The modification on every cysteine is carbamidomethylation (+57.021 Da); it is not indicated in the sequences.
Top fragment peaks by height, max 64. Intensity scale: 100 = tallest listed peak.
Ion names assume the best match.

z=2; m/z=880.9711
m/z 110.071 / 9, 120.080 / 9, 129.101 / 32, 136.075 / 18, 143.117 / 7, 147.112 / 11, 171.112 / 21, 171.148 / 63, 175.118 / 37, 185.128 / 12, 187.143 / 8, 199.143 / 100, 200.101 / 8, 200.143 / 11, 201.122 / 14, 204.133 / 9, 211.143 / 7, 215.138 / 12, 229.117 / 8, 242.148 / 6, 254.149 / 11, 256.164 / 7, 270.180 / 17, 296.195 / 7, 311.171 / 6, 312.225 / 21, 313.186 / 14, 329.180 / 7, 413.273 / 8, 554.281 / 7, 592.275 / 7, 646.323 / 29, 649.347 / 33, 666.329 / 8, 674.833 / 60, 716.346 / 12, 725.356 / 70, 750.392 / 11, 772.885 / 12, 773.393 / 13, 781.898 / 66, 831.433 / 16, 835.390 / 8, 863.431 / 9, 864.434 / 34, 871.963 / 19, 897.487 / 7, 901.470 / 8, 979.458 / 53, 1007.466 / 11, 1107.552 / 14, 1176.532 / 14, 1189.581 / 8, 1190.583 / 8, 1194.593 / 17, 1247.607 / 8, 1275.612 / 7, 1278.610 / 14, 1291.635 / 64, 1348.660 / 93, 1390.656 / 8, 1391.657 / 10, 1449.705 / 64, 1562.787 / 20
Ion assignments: 175.12 [y1] | 649.35 [y5] | 750.39 [y6] | 864.43 [y7] | 979.46 [y8] | 1107.55 [y9] | 554.28 [y9++] | 1194.59 [y10] | 1291.64 [y11] | 646.32 [y11++] | 1348.66 [y12] | 674.83 [y12++] | 1449.71 [y13] | 725.36 [y13++] | 1562.79 [y14] | 781.90 [y14++] | 831.43 [y15++] | 199.14 [b2] | 312.23 [b3] | 413.27 [b4] | 716.35 [y13-H2O++] | 171.15 [a2] | 871.96 [p-H2O++] | 187.14 [internal-LT-CO] | 215.14 [internal-LT] | 313.19 [internal-PSK] | 120.08 [immonium F]
Sequences that fit: {"VVLTGPSKDNTPMFVR": "secure"}
PTMs: none; Elemental formula: C78H129N21O23S; Theoretical neutral mass: 1759.9291 Da; Precursor error: -0.8 ppm; Intensity explained: 71%

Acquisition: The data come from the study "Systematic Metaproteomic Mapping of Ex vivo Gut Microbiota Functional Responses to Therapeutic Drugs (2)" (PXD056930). The sample: organism: human gut metagenome; material: feces (ex vivo cultured gut microbiota). The digesting enzyme was trypsin. MS instrument: Orbitrap Exploris 480 | fragmentation: HCD.